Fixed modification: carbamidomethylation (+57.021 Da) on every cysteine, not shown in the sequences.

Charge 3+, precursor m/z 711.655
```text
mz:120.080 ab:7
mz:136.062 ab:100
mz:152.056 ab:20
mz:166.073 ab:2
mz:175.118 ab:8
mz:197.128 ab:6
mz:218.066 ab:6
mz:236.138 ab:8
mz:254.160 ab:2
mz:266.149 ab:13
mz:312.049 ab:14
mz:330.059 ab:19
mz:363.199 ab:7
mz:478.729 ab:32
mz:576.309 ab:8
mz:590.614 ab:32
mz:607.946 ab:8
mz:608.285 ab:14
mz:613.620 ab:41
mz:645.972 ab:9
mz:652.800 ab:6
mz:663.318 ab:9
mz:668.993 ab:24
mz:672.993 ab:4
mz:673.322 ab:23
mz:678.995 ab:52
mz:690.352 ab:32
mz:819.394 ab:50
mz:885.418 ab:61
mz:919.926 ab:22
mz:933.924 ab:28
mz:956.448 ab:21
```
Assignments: 175.118 y1 +R, 363.199 y3 +ST, 576.309 y5 +NV, 690.352 y6 +N, 819.394 y7 +E, 956.448 y8 +H, 478.729 y8^2, 652.800 y11^2 +NSF, 885.418 y15^2, 590.614 y15^3, 197.128 b2 +VP, 673.322 y6-NH3, 919.926 y16-H3PO4^2, 266.149 b3-H3PO4, 678.995 precursor-H3PO4^3, 254.160 PR internal, 120.080 F immonium
Peptide candidates:
* VPS(ph)PRPDNSFHENNVSTR (0.99)
Modified residues: phosphorylation on S3 | Theoretical neutral mass: 2131.9436 Da | Explained intensity: 55% | Bond coverage: 9 of 17 | From protein: Cyclin-dependent kinase-like 5 (CDKL5, O76039) | Order not shown by the fragments: V1-P2, P4-D7, N8-F10, N14-V15, S16-T17

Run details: The specimen is from Homo sapiens. Proteomic and phosphoproteomic profiling of a panel of AML, esophageal and hepatocellular carcinoma cell lines, each grown in three independent cultures, to train a machine learning model that ranks anti-cancer drugs by efficacy. Runs are basal profiles without drug treatment. Conditions of this sample: material: cancer cell line. The sample was digested using trypsin. Instrument | Q Exactive Plus.